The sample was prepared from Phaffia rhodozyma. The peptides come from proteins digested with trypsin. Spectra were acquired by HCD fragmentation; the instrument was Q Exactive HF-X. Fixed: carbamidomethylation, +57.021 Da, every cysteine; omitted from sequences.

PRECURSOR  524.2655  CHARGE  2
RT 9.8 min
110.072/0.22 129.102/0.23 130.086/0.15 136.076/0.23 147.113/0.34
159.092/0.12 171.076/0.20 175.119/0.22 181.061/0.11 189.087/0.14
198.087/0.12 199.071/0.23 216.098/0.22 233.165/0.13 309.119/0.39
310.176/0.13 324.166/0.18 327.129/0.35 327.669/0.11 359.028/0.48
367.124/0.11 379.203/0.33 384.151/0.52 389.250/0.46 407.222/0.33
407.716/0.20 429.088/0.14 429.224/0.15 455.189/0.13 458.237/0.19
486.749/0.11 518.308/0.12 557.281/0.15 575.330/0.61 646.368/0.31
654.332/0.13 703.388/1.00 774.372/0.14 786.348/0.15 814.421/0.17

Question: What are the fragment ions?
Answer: [(147.113, "y(1)"), (389.250, "y(2)"), (575.330, "y(3)"), (646.368, "y(4)"), (703.388, "y(5)"), (129.102, "y(1)-18"), (130.086, "y(1)-17"), (814.421, "y(6)-17"), (407.716, "y(6)-17^2+"), (199.071, "b(2)-18"), (327.129, "b(3)-18"), (384.151, "b(4)-18"), (455.189, "b(5)-18"), (189.087, "a(2)"), (198.087, "internal SQ-18"), (216.098, "internal SQ"), (429.224, "internal WK[GG]"), (557.281, "internal GAWK[GG]"), (159.092, "W immonium")]

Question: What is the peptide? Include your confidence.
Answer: ESQGAWK[GG]K
Confidence: 0.99
Alternative assignments: n/a

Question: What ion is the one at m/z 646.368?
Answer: The peak at m/z 646.368 belongs to y(4), i.e. the last 4 residues (AWKK), charge 1+.

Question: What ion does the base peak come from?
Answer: The annotation at m/z 703.388 is y(5), which stands for the last 5 residues (GAWKK), charge 1+.

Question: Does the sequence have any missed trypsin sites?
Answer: There are none.

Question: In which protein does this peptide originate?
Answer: Permease of the major facilitator superfamily (A0A0F7SV39), residues 460 to 467.